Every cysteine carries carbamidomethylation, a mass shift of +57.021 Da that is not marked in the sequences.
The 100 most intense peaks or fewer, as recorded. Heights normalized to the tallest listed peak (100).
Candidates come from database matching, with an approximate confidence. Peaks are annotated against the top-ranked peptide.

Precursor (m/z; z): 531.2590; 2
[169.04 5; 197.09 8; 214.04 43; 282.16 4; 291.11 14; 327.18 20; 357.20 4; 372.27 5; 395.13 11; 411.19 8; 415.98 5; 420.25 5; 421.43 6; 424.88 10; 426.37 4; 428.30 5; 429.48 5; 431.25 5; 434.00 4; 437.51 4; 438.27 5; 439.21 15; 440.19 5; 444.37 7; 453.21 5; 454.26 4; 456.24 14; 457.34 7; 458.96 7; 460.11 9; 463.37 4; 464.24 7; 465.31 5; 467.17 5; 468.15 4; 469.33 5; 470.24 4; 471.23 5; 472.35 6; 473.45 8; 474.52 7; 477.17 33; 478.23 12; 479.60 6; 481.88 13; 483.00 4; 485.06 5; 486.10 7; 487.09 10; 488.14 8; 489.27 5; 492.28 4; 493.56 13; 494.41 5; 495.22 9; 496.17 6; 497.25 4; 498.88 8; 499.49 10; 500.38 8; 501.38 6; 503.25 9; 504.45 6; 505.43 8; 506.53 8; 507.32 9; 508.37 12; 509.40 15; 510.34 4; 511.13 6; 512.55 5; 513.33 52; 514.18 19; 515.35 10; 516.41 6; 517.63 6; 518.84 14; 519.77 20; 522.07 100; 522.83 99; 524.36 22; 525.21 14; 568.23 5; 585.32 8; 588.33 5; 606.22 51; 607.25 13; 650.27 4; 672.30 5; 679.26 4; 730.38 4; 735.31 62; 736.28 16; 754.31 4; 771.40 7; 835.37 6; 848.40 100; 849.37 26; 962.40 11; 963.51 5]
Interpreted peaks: 291.11 -> y3, 420.25 -> y4, 477.17 -> y5, 606.22 -> y6, 735.31 -> y7, 848.40 -> y8, 424.88 -> y8²⁺, 962.40 -> y9, 481.88 -> y9²⁺, 214.04 -> b2, 327.18 -> b3, 456.24 -> b4, 585.32 -> b5, 771.40 -> b7, 197.09 -> b2-NH3, 438.27 -> b4-H2O, 439.21 -> b4-NH3, 568.23 -> b5-NH3, 754.31 -> b7-NH3, 428.30 -> a4, 522.07 -> precursor-H2O²⁺, 440.19 -> b4-NH3 M+1, 478.23 -> y5 M+1, 607.25 -> y6 M+1, 736.28 -> y7 M+1, 849.37 -> y8 M+1, 963.51 -> y9 M+1
Assignment: VNLEEGESGK
Certainty: very strong, 99%
Alternatives: -
PTMs: none; Molecular formula: C43H72N12O19; Monoisotopic mass: 1060.5037 Da; Error: -0.2 ppm; Explained intensity: 48%; Backbone bonds with an ion: 7 of 9; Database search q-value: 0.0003; Peptide ends: one end was not made by the enzyme; Order not shown by the fragments: S8-K10

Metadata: Spectra from Orbitrap Fusion ETD, fragmentation method CID. Fragment masses are of low resolution, good to about 0.5 m/z. The peptides are synthetic standards.